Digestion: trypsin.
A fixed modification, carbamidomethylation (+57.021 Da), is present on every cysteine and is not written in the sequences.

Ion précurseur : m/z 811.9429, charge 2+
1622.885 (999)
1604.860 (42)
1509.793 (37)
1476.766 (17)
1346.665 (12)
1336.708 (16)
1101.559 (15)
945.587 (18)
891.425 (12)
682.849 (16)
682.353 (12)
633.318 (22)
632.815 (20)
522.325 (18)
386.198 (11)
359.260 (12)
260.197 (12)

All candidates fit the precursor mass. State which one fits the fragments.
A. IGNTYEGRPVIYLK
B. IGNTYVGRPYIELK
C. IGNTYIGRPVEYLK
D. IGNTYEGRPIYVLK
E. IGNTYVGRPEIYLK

D. In terms of matched b and y ions, the counts are 7 for A, 5 for B, 5 for C, 11 for D and 5 for E.

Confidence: high
Peak labels: y2 = 260.20 | y3 = 359.26 | b4 = 386.20 | y4 = 522.33 | b11++ = 632.82 | b11++ isotope = 633.32 | b12++ = 682.35 | b12++ isotope = 682.85 | b8 = 891.43 | y8 = 945.59 | b10 = 1101.56 | b12-NH3 = 1346.67 | b13 = 1476.77 | y13 = 1509.79 | p = 1622.89